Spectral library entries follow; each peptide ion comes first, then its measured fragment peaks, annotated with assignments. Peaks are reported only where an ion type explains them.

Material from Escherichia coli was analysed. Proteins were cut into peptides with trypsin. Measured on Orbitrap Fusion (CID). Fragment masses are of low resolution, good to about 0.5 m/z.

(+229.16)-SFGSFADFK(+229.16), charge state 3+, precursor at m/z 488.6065
m/z 262.14 intensiteit 13 [y2++];
m/z 319.72 intensiteit 18 [y3++];
m/z 355.19 intensiteit 13 [y4++];
m/z 369.19 intensiteit 16 [b5-H2O++];
m/z 376.26 intensiteit 85 [y1];
m/z 377.35 intensiteit 9 [y1 M+1];
m/z 378.20 intensiteit 28 [b5++];
m/z 413.89 intensiteit 100 [b6++];
m/z 471.37 intensiteit 61 [b7++];
m/z 521.31 intensiteit 3 [b3];
m/z 523.34 intensiteit 40 [y2];
m/z 524.32 intensiteit 7 [y2 M+1];
m/z 544.88 intensiteit 68 [b8++];
m/z 608.27 intensiteit 10 [b4];
m/z 609.36 intensiteit 5 [b4 M+1];
m/z 620.30 intensiteit 13 [y3-H2O];
m/z 621.24 intensiteit 3 [y3-H2O M+1];
m/z 638.32 intensiteit 54 [y3];
m/z 639.30 intensiteit 14 [y3 M+1];
m/z 691.39 intensiteit 6 [y4-H2O];
m/z 709.37 intensiteit 3 [y4];
m/z 755.31 intensiteit 25 [b5];
m/z 756.33 intensiteit 8 [b5 M+1];
m/z 826.34 intensiteit 12 [b6];
m/z 827.32 intensiteit 4 [b6 M+1];
m/z 941.42 intensiteit 27 [b7];
m/z 942.37 intensiteit 11 [b7 M+1]
Confidence in the match: secure, 99%

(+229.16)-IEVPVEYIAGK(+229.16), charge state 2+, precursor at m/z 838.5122
m/z 315.23 intensiteit 4 [a1];
m/z 343.30 intensiteit 10 [b1];
m/z 376.26 intensiteit 3 [y1];
m/z 433.29 intensiteit 10 [y2];
m/z 444.24 intensiteit 5 [a2];
m/z 472.23 intensiteit 44 [b2];
m/z 473.28 intensiteit 4 [b2 M+1];
m/z 504.29 intensiteit 11 [y3];
m/z 543.33 intensiteit 9 [a3];
m/z 571.36 intensiteit 38 [b3];
m/z 617.48 intensiteit 9 [y4];
m/z 739.46 intensiteit 3 [a5];
m/z 767.40 intensiteit 6 [b5];
m/z 780.50 intensiteit 13 [y5];
m/z 781.60 intensiteit 1 [y5 M+1];
m/z 829.59 intensiteit 8 [parent-H2O++];
m/z 896.47 intensiteit 9 [b6];
m/z 897.67 intensiteit 2 [b6 M+1];
m/z 909.62 intensiteit 8 [y6];
m/z 1008.54 intensiteit 4 [y7];
m/z 1059.60 intensiteit 8 [b7];
m/z 1060.64 intensiteit 1 [b7 M+1];
m/z 1087.61 intensiteit 1 [y8-H2O];
m/z 1105.60 intensiteit 100 [y8];
m/z 1106.70 intensiteit 25 [y8 M+1];
m/z 1172.68 intensiteit 12 [b8];
m/z 1204.71 intensiteit 17 [y9];
m/z 1205.70 intensiteit 3 [y9 M+1];
m/z 1243.64 intensiteit 8 [b9];
m/z 1300.64 intensiteit 3 [b10];
m/z 1315.65 intensiteit 3 [y10-H2O];
m/z 1333.72 intensiteit 18 [y10];
m/z 1334.60 intensiteit 4 [y10 M+1]
Confidence in the match: secure, 99%

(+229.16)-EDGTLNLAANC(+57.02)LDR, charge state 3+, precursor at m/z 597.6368
m/z 290.08 intensiteit 9 [y2];
m/z 374.67 intensiteit 4 [y6++];
m/z 403.28 intensiteit 6 [y3];
m/z 410.32 intensiteit 10 [y7++];
m/z 430.16 intensiteit 10 [b6++];
m/z 466.81 intensiteit 6 [y8++];
m/z 486.71 intensiteit 57 [b7++];
m/z 503.18 intensiteit 3 [a3];
m/z 522.39 intensiteit 100 [b8++];
m/z 523.80 intensiteit 15 [y9++];
m/z 557.94 intensiteit 49 [b9++];
m/z 563.20 intensiteit 12 [y4];
m/z 580.39 intensiteit 5 [y10++];
m/z 632.24 intensiteit 5 [b4];
m/z 677.21 intensiteit 39 [y5];
m/z 678.29 intensiteit 10 [y5 M+1];
m/z 694.80 intensiteit 13 [b11++];
m/z 745.32 intensiteit 13 [b5];
m/z 746.28 intensiteit 3 [b5 M+1];
m/z 748.27 intensiteit 61 [y6];
m/z 749.35 intensiteit 20 [y6 M+1];
m/z 751.41 intensiteit 9 [b12++];
m/z 802.31 intensiteit 4 [y7-NH3];
m/z 819.37 intensiteit 44 [y7];
m/z 820.39 intensiteit 10 [y7 M+1];
m/z 859.39 intensiteit 34 [b6];
m/z 860.40 intensiteit 7 [b6 M+1];
m/z 932.37 intensiteit 5 [y8];
m/z 972.49 intensiteit 9 [b7];
m/z 1043.53 intensiteit 4 [b8]
Confidence in the match: secure, 99%

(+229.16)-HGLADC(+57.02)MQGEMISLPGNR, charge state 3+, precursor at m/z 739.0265
m/z 443.16 intensiteit 47 [y4];
m/z 556.25 intensiteit 12 [y5];
m/z 557.27 intensiteit 4 [y5 M+1];
m/z 572.02 intensiteit 16 [b8++];
m/z 600.29 intensiteit 3 [b9++];
m/z 643.29 intensiteit 29 [y6];
m/z 665.07 intensiteit 45 [b10++];
m/z 723.32 intensiteit 6 [b5];
m/z 724.44 intensiteit 3 [b5 M+1];
m/z 730.26 intensiteit 21 [b11++];
m/z 756.42 intensiteit 12 [y7];
m/z 757.34 intensiteit 7 [y7 M+1];
m/z 786.80 intensiteit 31 [b12++];
m/z 821.36 intensiteit 15 [b13-H2O++];
m/z 830.83 intensiteit 38 [b13++];
m/z 878.31 intensiteit 100 [b14-H2O++ or b14-NH3++];
m/z 886.82 intensiteit 8 [b14++];
m/z 1014.50 intensiteit 3 [b7];
m/z 1073.54 intensiteit 6 [y10];
m/z 1074.52 intensiteit 3 [y10 M+1];
m/z 1201.59 intensiteit 2 [y11]
Confidence in the match: secure, 99%

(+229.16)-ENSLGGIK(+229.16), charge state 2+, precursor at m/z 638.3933
m/z 331.25 intensiteit 13 [a1];
m/z 359.24 intensiteit 22 [b1];
m/z 376.33 intensiteit 41 [y1];
m/z 377.27 intensiteit 3 [y1 M+1];
m/z 445.21 intensiteit 4 [a2];
m/z 473.35 intensiteit 18 [b2];
m/z 489.30 intensiteit 7 [y2];
m/z 532.30 intensiteit 10 [a3];
m/z 546.45 intensiteit 21 [y3];
m/z 560.20 intensiteit 31 [b3];
m/z 561.34 intensiteit 3 [b3 M+1];
m/z 603.32 intensiteit 62 [y4];
m/z 604.28 intensiteit 12 [y4 M+1];
m/z 629.70 intensiteit 100 [parent-H2O++];
m/z 645.36 intensiteit 10 [a4];
m/z 655.33 intensiteit 6 [b4-H2O];
m/z 673.47 intensiteit 34 [b4];
m/z 716.48 intensiteit 26 [y5];
m/z 717.38 intensiteit 3 [y5 M+1];
m/z 730.34 intensiteit 16 [b5];
m/z 731.30 intensiteit 3 [b5 M+1];
m/z 787.41 intensiteit 26 [b6];
m/z 788.34 intensiteit 3 [b6 M+1];
m/z 803.48 intensiteit 24 [y6];
m/z 872.51 intensiteit 11 [a7];
m/z 900.53 intensiteit 47 [b7];
m/z 901.56 intensiteit 5 [b7 M+1];
m/z 917.55 intensiteit 53 [y7];
m/z 918.50 intensiteit 16 [y7 M+1]
Confidence in the match: secure, 99%